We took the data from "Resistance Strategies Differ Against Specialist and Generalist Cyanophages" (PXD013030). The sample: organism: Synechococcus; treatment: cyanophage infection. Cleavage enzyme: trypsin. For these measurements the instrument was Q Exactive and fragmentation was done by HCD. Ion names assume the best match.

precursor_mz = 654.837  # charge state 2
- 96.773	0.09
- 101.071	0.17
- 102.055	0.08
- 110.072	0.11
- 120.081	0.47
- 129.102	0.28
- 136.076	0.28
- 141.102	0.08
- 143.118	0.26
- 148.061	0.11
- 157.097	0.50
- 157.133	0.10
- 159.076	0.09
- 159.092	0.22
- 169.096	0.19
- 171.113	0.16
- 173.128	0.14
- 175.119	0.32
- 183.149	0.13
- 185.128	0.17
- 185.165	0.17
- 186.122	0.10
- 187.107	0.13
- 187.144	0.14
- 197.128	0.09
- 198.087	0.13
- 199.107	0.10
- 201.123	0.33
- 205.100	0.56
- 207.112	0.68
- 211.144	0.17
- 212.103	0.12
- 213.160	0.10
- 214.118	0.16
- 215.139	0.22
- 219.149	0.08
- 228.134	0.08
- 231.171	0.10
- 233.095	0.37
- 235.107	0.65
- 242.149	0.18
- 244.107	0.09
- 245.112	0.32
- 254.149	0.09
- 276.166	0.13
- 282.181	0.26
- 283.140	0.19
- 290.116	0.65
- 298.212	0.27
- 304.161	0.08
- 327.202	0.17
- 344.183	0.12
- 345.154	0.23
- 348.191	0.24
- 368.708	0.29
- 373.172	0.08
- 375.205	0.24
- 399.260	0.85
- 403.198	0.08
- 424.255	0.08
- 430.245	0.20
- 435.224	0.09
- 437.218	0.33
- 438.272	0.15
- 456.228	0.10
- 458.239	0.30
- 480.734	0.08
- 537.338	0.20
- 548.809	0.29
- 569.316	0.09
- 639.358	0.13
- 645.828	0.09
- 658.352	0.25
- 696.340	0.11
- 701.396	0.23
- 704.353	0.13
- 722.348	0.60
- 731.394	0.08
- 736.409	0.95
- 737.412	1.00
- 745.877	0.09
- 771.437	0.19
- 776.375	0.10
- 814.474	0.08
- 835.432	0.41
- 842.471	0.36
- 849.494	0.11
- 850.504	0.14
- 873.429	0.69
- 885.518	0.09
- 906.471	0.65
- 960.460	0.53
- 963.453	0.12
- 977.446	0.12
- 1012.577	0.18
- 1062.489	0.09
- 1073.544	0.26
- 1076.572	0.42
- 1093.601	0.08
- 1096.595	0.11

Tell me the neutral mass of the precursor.
1307.659 Da, where the mass equals 2 times (m/z − 1.00728).

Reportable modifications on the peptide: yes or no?
Yes, the peptide bears oxidation on M8.

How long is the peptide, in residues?
12 residues in total.

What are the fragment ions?
y1 +R: 175.119
y2 +T: 276.166
y6: 722.348
y7 +L: 835.432
y8 +A: 906.471
y10 +GI: 1076.572
b2 +TM: 233.095
b3 +G: 290.116
b4 +I: 403.198
y6-CH4SO: 658.352
y7-CH4SO: 771.437
y8-CH4SO: 842.471
y10-CH4SO: 1012.577
b5-H2O: 456.228
b6-H2O: 569.316
a2: 205.100
a4: 375.205
precursor-H2O++: 645.828
E immonium: 102.055

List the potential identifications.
{"TMGIALGM[Oxidation]IETR": "firm"}